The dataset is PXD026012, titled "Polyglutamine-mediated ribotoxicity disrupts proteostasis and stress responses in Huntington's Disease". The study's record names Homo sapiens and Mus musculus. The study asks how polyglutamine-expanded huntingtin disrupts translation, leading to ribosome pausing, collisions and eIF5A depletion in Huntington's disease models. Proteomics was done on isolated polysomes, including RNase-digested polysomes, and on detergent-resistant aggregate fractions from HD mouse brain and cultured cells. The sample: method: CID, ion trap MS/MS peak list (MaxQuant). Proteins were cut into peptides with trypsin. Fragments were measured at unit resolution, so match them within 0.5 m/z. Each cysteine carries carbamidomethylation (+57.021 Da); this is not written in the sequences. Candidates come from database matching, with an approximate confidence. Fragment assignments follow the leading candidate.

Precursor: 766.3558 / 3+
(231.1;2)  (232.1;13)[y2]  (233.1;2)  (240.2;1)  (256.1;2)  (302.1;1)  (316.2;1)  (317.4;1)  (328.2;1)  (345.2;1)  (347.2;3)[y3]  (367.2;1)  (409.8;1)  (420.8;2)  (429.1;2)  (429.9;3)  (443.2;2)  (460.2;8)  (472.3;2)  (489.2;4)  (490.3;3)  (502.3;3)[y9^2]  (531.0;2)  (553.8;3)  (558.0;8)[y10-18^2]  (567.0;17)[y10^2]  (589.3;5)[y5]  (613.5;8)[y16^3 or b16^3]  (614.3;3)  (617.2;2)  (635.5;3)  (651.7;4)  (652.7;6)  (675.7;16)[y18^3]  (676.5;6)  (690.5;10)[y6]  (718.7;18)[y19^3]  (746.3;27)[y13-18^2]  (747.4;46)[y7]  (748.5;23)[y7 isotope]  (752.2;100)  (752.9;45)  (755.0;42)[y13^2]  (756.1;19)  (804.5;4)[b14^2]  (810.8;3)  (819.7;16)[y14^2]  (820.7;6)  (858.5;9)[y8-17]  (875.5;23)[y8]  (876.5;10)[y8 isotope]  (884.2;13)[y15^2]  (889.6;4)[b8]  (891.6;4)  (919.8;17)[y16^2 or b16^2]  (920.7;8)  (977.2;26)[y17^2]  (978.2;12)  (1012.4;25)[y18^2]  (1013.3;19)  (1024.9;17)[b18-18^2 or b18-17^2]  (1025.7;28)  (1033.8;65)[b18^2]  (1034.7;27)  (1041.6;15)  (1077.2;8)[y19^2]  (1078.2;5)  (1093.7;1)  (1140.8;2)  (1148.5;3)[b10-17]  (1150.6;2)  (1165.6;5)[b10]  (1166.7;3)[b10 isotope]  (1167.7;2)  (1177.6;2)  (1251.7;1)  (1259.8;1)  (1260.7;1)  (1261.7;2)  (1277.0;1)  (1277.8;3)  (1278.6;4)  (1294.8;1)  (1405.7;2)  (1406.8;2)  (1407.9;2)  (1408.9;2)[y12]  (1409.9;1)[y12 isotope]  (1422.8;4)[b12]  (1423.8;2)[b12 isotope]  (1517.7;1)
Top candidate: [Carbamyl]-TEADAEKTFEEKQGTEIDGR
Match confidence: 90%
Chemical formula: C94H149N27O40 | Calculated monoisotopic mass: 2296.0455 Da | Intensity explained: 56% | Cleavages seen: 15 of 19 | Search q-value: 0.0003 | Protein: Nucleolin (NCL, P19338) | Location: 438-457 | Organism: Homo sapiens | Order not shown by the fragments: D4-A5, F9-E10, E16-I17, G19-R20